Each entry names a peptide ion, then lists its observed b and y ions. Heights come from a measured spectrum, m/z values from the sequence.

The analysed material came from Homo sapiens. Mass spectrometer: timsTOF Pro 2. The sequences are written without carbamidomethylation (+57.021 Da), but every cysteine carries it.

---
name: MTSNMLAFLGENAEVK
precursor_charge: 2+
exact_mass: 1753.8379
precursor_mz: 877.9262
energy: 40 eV
mzs: [246.1812,434.1704,446.2609,560.3038,565.2109,678.2949,689.3464,746.3679,749.3320,859.4520,896.4005,1006.5204,1009.4846,1077.5575,1190.6416,1321.6820,1380.6287,1435.7250,1522.7570]
intensities: [201,1000,367,784,798,72,273,712,273,518,302,360,144,964,475,209,201,151,86]
assignment: ["y(2)","b(4)","y(4)","y(5)","b(5)","b(6)","y(6)","y(7)","b(7)","y(8)","b(8)","y(9)","b(9)","y(10)","y(11)","y(12)","b(13)","y(13)","y(14)"]

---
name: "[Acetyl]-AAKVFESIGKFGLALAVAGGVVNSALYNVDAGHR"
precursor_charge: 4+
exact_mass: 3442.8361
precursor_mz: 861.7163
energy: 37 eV
mzs: [312.1779,313.1870,412.2554,440.2365,473.2556,522.7647,555.2634,558.2833,559.3239,601.7993,610.8373,654.3318,658.8207,688.3665,708.3549,768.3748,775.3985,786.3999,814.9106,823.4692,888.4825,899.9634,931.4380,935.4819,965.5435,992.0240,1015.0777,1044.5221,1064.6119,1084.0846,1115.5592,1202.5913,1316.6342,1516.8013]
intensities: [415,659,451,634,329,268,329,561,122,134,537,354,134,256,256,622,268,500,1000,171,281,281,451,366,476,159,598,134,561,159,329,122,293,317]
assignment: ["y(2)","b(3)","b(4)","y(4)","b(9)^2","y(9)^2","y(5)","y(10)^2","b(5)","y(11)^2","b(11)^2","y(6)","y(12)^2","b(6)","y(13)^2","y(7)","b(7)","y(15)^2","y(16)^2","b(16)^2","b(8)","y(18)^2","y(8)","y(19)^2","b(20)^2","y(20)^2","b(21)^2","y(9)","b(22)^2","y(22)^2","y(10)","y(11)","y(12)","y(30)^2"]

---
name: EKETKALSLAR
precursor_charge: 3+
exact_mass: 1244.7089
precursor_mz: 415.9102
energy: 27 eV
mzs: [246.1561,258.1448,344.1872,359.2401,379.7478,387.1874,446.2722,559.3562,630.3933,758.4883]
intensities: [444,231,417,602,417,111,1000,694,750,222]
assignment: ["y(2)","b(2)","b(6)^2","y(3)","y(7)^2","b(3)","y(4)","y(5)","y(6)","y(7)"]

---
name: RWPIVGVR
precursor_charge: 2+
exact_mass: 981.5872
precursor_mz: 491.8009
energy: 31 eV
mzs: [331.2088,343.1877,430.2773,440.2405,543.3613,553.3245,640.4141,709.4144,808.4828,826.4934]
intensities: [422,422,98,471,1000,510,902,539,373,441]
assignment: ["y(3)","b(2)","y(4)","b(3)","y(5)","b(4)","y(6)","b(6)","b(7)","y(7)"]

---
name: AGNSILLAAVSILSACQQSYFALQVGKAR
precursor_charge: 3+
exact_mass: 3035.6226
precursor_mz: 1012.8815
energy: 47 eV
mzs: [243.1088,330.1408,431.2725,443.2249,530.3409,556.3090,658.3995,669.3930,684.3751,740.4301,771.4835,811.4672,842.5207,863.9383,907.4543,910.5356,963.9963,989.5891,1020.5384,1064.0544,1113.5886,1149.1072,1152.6525,1184.6257,1239.6844,1241.1677,1297.7098,1354.2518,1367.7430]
intensities: [578,344,172,391,344,438,828,375,500,703,578,562,469,766,641,422,156,203,156,531,312,391,1000,406,359,766,344,344,469]
assignment: ["b(3)","b(4)","y(4)","b(5)","y(5)","b(6)","y(6)","b(7)","y(12)^2","b(8)","y(7)","b(9)","y(8)","y(15)^2","y(16)^2","b(10)","y(17)^2","y(9)","y(18)^2","y(19)^2","y(20)^2","y(21)^2","y(10)","y(22)^2","y(11)","y(23)^2","y(24)^2","y(25)^2","y(12)"]

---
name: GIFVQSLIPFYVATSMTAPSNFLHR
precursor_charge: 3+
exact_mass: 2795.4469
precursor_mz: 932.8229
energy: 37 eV
mzs: [312.1779,318.1812,387.2063,417.2496,435.7327,471.2512,521.7751,545.3082,572.3303,632.3402,716.8537,745.4243,766.3879,847.9196,858.5084,870.4581,921.4538,941.4952,969.9802,1026.5222,1042.5428,1083.0642,1126.5802,1173.5834,1190.6095,1240.1438,1260.6154,1313.6780,1361.6631,1364.7612,1432.7002,1531.7686]
intensities: [348,840,271,713,199,271,309,381,193,398,144,348,133,188,138,376,66,309,1000,293,354,343,558,287,542,276,55,55,437,55,116,166]
assignment: ["y(2)","b(3)","y(6)^2","b(4)","y(7)^2","y(8)^2","y(9)^2","b(5)","y(4)","b(6)","y(13)^2","b(7)","y(14)^2","y(15)^2","b(8)","y(7)","y(16)^2","y(8)","y(17)^2","y(18)^2","y(9)","y(19)^2","y(20)^2","y(10)","y(21)^2","y(22)^2","y(11)","y(23)^2","y(12)","b(12)","y(13)","y(14)"]

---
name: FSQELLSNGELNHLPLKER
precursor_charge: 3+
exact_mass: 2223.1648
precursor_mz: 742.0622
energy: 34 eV
mzs: [304.1616,363.1663,378.2423,446.7718,492.2089,503.7932,545.3406,560.3353,605.2930,624.8566,642.3933,653.3673,710.3888,718.3770,735.3546,753.9048,755.4774,810.4468,866.9888,892.5363,931.5101,995.5394,1006.5792,1039.0554,1419.7703]
intensities: [121,394,414,525,858,121,111,424,1000,475,606,111,333,212,444,879,222,636,576,101,121,313,111,444,212]
assignment: ["y(2)","b(3)","y(6)^2","y(7)^2","b(4)","y(8)^2","y(4)","y(9)^2","b(5)","y(10)^2","y(5)","y(11)^2","y(12)^2","b(6)","b(13)^2","y(13)^2","y(6)","y(14)^2","y(15)^2","y(7)","y(16)^2","y(17)^2","y(8)","y(18)^2","y(12)"]

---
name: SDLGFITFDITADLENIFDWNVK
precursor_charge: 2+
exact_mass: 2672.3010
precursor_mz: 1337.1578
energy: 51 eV
mzs: [360.2242,520.2402,546.3035,633.3243,808.3988,996.4673,1109.5514,1164.5684,1392.6794]
intensities: [553,290,684,1000,710,658,263,658,684]
assignment: ["y(3)","b(5)","y(4)","b(6)","y(6)","b(9)","b(10)","y(9)","y(11)"]

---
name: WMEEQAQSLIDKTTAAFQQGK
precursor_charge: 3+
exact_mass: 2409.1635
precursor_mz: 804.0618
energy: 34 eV
mzs: [318.1271,332.1928,447.1697,460.2514,540.2958,576.2123,597.8093,607.3198,654.3513,678.3569,704.2708,710.8934,749.3940,754.4094,780.8718,818.4387,850.4418,853.9572,866.9142,902.4327,903.3665,917.9865,951.4894,975.9669,982.5078,1047.0291,1079.5844,1104.0255,1112.5493,1132.5363,1194.6113,1216.5667,1307.6954]
intensities: [461,269,327,414,539,548,433,375,192,635,231,231,1000,490,317,356,289,577,163,96,346,894,260,414,231,740,221,260,375,461,106,461,346]
assignment: ["b(2)","y(3)","b(3)","y(4)","y(10)^2","b(4)","y(11)^2","y(5)","y(12)^2","y(6)","b(5)","y(13)^2","y(7)","y(14)^2","b(13)^2","y(15)^2","y(8)","y(16)^2","b(15)^2","b(16)^2","b(7)","y(17)^2","y(9)","b(17)^2","y(18)^2","y(19)^2","y(10)","b(19)^2","y(20)^2","b(20)^2","y(11)","b(10)","y(12)"]